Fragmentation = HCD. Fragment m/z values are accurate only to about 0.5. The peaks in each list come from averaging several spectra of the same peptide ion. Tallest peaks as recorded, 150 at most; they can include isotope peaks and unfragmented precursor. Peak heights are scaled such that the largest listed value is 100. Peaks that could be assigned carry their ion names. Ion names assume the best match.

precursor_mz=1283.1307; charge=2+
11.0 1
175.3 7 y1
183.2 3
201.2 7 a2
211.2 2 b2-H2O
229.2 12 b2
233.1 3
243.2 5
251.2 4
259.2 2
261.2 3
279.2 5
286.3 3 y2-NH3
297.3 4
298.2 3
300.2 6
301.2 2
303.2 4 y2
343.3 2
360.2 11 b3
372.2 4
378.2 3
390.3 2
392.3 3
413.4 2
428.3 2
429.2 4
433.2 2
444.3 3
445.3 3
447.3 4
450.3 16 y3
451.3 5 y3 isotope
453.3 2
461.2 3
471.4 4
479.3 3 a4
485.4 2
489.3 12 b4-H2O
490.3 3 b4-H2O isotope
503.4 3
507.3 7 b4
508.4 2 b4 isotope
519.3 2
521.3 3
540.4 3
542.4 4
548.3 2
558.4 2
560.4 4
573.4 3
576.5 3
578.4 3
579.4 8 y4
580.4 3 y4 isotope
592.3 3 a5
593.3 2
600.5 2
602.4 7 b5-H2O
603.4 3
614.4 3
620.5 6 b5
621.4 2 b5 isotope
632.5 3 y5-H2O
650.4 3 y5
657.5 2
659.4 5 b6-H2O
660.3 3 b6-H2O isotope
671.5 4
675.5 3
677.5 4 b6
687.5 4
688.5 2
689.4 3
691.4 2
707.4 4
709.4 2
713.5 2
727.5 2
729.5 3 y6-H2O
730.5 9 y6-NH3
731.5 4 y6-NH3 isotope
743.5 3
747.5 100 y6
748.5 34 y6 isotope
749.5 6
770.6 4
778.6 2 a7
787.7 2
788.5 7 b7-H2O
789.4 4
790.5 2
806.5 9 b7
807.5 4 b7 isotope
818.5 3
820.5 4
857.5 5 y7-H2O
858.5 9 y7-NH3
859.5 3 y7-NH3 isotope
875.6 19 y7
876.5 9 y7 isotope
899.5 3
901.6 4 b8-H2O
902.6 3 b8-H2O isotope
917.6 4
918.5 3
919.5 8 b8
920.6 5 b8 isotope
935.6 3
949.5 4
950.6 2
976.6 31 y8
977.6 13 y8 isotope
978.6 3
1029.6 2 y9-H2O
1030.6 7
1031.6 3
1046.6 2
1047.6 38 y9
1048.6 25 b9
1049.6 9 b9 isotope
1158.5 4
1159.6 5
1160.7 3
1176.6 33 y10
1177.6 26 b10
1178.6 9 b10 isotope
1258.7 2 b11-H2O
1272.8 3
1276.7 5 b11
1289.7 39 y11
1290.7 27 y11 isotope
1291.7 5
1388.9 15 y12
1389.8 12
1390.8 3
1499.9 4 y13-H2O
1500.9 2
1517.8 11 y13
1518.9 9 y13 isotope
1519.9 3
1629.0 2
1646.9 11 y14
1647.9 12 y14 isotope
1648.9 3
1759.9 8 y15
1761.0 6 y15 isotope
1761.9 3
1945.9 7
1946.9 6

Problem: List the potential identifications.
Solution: EVMFLGELEEVLEATQPAEFQR
Match probability: 99%
Runners-up: -

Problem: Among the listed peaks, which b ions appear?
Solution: b2, b3, b4, b5, b6, b7, b8, b9, b10 and b11.

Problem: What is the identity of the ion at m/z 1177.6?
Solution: That peak, m/z 1177.6, is b10: the first 10 residues (EVMFLGELEE), charge 1+.

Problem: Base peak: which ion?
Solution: m/z 747.5 is labelled y6, which refers to the last 6 residues (PAEFQR), charge 1+.